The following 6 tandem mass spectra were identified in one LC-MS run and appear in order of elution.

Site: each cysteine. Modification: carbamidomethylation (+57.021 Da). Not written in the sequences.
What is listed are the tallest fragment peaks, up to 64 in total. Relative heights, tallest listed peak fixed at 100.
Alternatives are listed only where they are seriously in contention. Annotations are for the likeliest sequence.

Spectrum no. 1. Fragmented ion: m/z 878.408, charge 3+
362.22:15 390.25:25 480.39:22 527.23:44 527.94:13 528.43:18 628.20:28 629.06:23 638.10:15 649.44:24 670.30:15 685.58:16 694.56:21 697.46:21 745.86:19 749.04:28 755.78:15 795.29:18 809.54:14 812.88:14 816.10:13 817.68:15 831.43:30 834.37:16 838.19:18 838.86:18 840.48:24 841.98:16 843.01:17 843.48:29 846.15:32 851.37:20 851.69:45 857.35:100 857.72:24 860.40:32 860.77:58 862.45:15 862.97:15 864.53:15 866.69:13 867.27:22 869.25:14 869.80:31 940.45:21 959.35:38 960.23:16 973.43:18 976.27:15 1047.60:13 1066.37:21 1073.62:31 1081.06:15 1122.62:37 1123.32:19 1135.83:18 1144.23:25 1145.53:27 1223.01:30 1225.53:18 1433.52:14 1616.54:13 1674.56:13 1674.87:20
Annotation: 527.23 is y5, 628.20 is y6, 862.45 is y8, 959.35 is y9, 480.39 is y9^2, 1073.62 is y10, 745.86 is y14^2, 1122.62 is y21^2, 1223.01 is y23^2, 390.25 is b3, 1144.23 is b10, 1674.56 is b15, 838.19 is b15^2, 843.48 is y16-18^2, 362.22 is a3, 960.23 is y9 isotope
Ranking:
1) (ac)-M(ox)LSPGKEEVDNSSQNPPHTPASPR - 0.90
Molecular formula: C109H173N33O41S

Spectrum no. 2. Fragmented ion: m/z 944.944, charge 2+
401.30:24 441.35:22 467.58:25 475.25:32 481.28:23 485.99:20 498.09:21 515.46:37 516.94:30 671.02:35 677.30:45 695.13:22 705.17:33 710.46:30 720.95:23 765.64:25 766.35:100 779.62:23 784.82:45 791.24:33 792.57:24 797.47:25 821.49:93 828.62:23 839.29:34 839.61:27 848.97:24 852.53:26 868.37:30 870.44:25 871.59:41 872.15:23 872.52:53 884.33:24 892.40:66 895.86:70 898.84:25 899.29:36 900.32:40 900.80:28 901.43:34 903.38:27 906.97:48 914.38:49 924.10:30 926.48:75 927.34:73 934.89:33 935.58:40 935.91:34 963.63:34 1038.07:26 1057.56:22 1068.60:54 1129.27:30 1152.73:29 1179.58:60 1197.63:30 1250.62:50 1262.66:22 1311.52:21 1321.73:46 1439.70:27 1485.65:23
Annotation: 475.25 is y5, 677.30 is y7, 821.49 is y9, 892.40 is y10, 963.63 is y11, 1179.58 is y13, 1250.62 is y14, 1321.73 is y15, 766.35 is y17^2, 710.46 is b7, 839.29 is b8, 926.48 is b9, 1068.60 is b11, 1485.65 is b16, 516.94 is y12-18^2, 935.91 is precursor-18^2
Ranking:
1) EVEPLAAESAAGSSDAATGR - 0.99
Molecular formula: C76H125N23O33

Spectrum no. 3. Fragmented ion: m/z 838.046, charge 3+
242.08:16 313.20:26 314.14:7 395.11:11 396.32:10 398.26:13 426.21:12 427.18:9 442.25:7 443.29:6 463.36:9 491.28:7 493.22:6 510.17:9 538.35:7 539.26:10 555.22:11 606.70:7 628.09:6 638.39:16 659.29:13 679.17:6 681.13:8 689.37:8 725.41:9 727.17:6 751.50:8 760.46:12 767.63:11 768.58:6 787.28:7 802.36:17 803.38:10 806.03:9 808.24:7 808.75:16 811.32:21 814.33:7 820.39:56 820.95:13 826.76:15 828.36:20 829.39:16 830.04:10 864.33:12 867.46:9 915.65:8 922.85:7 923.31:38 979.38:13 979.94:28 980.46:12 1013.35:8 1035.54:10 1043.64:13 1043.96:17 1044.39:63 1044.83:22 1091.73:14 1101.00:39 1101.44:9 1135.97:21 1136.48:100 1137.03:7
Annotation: 867.46 is y8, 808.75 is y16^2, 923.31 is y18^2, 979.38 is y19^2, 1044.39 is y20^2, 1136.48 is y22^2, 242.08 is b2, 313.20 is b3, 555.22 is b5, 538.35 is b5-17, 814.33 is b16-18^2, 398.26 is a4, 426.21 is b4 or y4-17
Ranking:
1) LQAIELTQDGGDSLM(ox)GDDGHNGPR - 0.90
Molecular formula: C101H162N32O41S

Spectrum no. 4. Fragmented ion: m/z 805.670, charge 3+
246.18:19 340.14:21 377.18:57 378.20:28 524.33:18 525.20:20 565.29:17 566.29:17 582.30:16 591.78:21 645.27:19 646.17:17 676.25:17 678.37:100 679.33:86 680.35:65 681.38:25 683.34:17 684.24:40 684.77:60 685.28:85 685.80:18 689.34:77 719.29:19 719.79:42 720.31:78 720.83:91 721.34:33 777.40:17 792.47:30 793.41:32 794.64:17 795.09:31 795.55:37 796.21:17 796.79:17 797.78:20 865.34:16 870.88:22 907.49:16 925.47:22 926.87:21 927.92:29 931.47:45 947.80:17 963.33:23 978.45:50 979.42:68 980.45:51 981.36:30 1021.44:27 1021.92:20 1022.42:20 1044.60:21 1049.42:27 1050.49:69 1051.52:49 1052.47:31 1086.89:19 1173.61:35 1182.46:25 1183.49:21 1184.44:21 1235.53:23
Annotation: 246.18 is y2, 377.18 is y3, 524.33 is y4, 678.37 is y6, 792.47 is y7, 907.49 is y8, 1021.44 is y9, 684.24 is y12^2, 719.79 is y13^2, 565.29 is b4, 865.34 is b7, 978.45 is b8, 1049.42 is b9
Ranking:
1) FQCEGWGLAGQCNDNPGFMAR - 0.99
Molecular formula: C102H147N31O32S3

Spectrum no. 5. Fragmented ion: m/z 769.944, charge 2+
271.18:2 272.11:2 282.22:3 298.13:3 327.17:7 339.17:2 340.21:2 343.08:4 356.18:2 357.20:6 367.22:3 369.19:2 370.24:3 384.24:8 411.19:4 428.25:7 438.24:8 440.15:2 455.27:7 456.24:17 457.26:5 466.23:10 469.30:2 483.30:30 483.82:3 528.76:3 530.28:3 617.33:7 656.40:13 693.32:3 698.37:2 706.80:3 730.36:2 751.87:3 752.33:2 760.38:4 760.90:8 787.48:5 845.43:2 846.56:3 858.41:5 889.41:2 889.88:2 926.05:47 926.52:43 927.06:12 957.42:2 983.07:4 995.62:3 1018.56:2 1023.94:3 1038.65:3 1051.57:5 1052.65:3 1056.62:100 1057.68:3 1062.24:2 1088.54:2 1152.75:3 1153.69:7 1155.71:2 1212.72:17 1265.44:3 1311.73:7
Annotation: 617.33 is y5, 846.56 is y7, 1056.62 is y9, 1155.71 is y10, 1212.72 is y11, 1311.73 is y12, 656.40 is y12^2, 327.17 is b3, 384.24 is b4, 483.30 is b5, 357.20 is y3-18, 1038.65 is y9-18, 367.22 is b4-17, 466.23 is b5-17, 1018.56 is b10-17, 356.18 is a4, 455.27 is a5, 760.90 is precursor-18^2, 1057.68 is y9 isotope
Ranking:
1) NIVGVPLTQLELSR - 0.90
Molecular formula: C68H119N19O21

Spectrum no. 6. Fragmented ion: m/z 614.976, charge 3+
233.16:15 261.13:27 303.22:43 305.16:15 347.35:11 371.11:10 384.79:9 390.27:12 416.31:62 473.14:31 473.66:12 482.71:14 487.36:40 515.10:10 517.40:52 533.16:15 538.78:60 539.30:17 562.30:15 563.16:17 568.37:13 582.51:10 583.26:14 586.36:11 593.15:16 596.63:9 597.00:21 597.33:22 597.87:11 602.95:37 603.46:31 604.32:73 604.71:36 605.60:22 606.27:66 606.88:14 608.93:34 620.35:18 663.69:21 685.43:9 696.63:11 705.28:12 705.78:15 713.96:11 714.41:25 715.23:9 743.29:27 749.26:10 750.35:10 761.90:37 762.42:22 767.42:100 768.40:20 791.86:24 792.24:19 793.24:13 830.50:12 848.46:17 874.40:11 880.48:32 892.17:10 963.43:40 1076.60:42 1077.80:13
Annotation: 303.22 is y2, 416.31 is y3, 517.40 is y4, 604.32 is y5, 767.42 is y6, 880.48 is y7, 791.86 is y15^2, 848.46 is y16^2, 261.13 is b2, 390.27 is b3, 963.43 is b10, 482.71 is b10^2, 1076.60 is b11, 538.78 is b11^2, 620.35 is b12^2, 714.41 is b14^2, 586.36 is y5-18, 874.40 is b9-18, 761.90 is b15-18^2, 233.16 is a2, 562.30 is b5 or y10^2, 608.93 is precursor-18^3, 768.40 is y6 isotope, 1077.80 is b11 isotope
Ranking:
1) FLEGDSAATALYSTLQR - 0.99
Molecular formula: C81H127N21O28

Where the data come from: The sample derives from Prymnesium parvum. Bottom-up label-free proteomics of the haptophyte alga Prymnesium parvum strain 12B1, aimed at finding tryptic peptides that confirm expression of the putative giant PKZILLA polyketide synthase proteins. One cell pellet was digested and injected three times as technical replicates. Experimental condition: strain: 12B1; material: lyophilized cell pellet; extract: tryptic peptides (urea/SDS lysate). Digestion was done with trypsin. The instrument was Orbitrap Fusion, and the fragmentation method was CID. Low-resolution MS/MS; allow 0.5 m/z on fragment masses.